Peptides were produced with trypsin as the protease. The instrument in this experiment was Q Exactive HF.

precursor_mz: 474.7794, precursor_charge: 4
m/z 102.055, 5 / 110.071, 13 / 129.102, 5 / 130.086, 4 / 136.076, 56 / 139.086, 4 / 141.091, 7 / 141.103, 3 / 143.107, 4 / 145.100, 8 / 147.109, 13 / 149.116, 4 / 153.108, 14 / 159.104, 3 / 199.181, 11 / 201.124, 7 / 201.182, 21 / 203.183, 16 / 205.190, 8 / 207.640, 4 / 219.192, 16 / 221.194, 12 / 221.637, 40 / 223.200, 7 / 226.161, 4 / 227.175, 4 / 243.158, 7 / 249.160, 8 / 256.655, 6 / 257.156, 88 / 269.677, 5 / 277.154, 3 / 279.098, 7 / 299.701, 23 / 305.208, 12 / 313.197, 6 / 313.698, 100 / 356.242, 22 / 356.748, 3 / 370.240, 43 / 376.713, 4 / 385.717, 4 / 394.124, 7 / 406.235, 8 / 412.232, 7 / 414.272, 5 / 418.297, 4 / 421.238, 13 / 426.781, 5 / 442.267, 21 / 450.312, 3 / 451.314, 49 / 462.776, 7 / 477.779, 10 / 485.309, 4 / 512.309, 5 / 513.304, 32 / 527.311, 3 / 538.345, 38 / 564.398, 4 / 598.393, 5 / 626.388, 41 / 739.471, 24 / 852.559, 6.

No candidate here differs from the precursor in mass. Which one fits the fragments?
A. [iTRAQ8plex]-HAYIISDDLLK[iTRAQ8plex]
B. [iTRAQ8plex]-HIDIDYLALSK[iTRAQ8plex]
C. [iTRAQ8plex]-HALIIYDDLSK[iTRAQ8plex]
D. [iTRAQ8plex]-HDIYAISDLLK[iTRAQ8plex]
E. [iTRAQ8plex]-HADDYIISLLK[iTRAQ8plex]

Option C: [iTRAQ8plex]-HALIIYDDLSK[iTRAQ8plex]. b and y ions matched: 7 for A, 6 for B, 14 for C, 5 for D and 7 for E.

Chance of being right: 0.99
Peak annotations: imm H (110.071) | imm Y (136.076) | int. LI-CO (199.181) | int. LS (201.124) | b1++ (221.637) | y1++ (226.161) | int. LI (227.175) | int. IY-CO (249.160) | b2++ (257.156) | y2++ (269.677) | int. IY (277.154) | int. YD (279.098) | whole tag (305.208) | b3++ (313.698) | b4++ (370.240) | int. YDD (394.124) | a1 (414.272) | b5++ (426.781) | b1 (442.267) | y1 (451.314) | a2 (485.309) | b2 (513.304) | y2 (538.345) | a3 (598.393) | b3 (626.388) | b4 (739.471) | b5 (852.559)